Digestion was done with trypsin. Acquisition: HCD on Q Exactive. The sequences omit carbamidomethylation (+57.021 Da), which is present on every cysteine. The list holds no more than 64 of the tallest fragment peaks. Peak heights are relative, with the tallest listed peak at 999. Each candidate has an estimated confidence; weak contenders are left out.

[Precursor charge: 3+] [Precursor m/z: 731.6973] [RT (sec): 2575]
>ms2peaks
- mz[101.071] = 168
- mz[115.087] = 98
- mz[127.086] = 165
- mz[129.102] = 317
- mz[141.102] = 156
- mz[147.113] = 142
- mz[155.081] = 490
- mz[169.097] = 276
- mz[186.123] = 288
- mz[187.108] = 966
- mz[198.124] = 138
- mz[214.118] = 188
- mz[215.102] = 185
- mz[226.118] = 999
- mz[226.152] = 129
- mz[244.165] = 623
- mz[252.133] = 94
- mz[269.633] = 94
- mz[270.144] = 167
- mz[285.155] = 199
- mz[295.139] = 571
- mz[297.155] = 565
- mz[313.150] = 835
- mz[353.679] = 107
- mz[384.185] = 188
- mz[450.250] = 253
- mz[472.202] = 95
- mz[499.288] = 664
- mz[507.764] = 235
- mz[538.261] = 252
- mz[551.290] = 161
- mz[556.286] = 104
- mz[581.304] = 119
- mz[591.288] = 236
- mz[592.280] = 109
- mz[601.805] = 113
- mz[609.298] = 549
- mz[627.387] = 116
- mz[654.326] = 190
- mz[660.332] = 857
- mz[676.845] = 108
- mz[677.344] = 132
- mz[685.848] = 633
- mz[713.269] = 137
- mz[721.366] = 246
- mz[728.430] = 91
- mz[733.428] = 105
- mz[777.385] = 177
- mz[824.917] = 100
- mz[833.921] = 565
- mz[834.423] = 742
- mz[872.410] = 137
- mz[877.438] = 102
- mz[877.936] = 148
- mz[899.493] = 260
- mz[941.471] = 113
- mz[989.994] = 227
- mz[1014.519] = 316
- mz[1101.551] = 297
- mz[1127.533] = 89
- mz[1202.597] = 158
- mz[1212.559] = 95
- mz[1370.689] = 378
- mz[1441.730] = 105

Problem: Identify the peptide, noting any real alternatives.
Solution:
- DVPGASPQAPATSN(+0.98)GNTKPSAPK: 99%

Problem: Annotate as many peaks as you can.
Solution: Imm-Q = 101.071; internal PG-CO = 127.086; y1-H2O = 129.102; internal AP-CO = 141.102; y1 = 147.113; internal PG = 155.081; internal AP = 169.097; a2 = 187.108; internal PQ-CO = 198.124; b2 = 215.102; internal PQ = 226.118; y2 = 244.165; internal PAT-H2O = 252.133; internal PAT = 270.144; internal SPQ-H2O = 295.139; internal PQA = 297.155; internal SPQ = 313.150; internal ASPQ = 384.185; y9^2+ = 450.250; internal PATSN(+0.98) = 472.202; y5 = 499.288; y10^2+ = 507.764; internal PGASPQ = 538.261; y12^2+ = 601.805; y6 = 627.387; y21^3+ = 660.332; y14-H2O^2+ = 676.845; y14-H2O^2+ M+1 = 677.344; y14^2+ = 685.848; y15^2+ = 721.366; y7 = 728.430; y17-H2O^2+ = 824.917; y17^2+ = 833.921; y17^2+ M+1 = 834.423; y18^2+ = 877.438; y18^2+ M+1 = 877.936; y9 = 899.493; y20^2+ = 941.471; y21^2+ = 989.994; y10 = 1014.519; y11 = 1101.551; y12 = 1202.597; y14 = 1370.689; y15 = 1441.730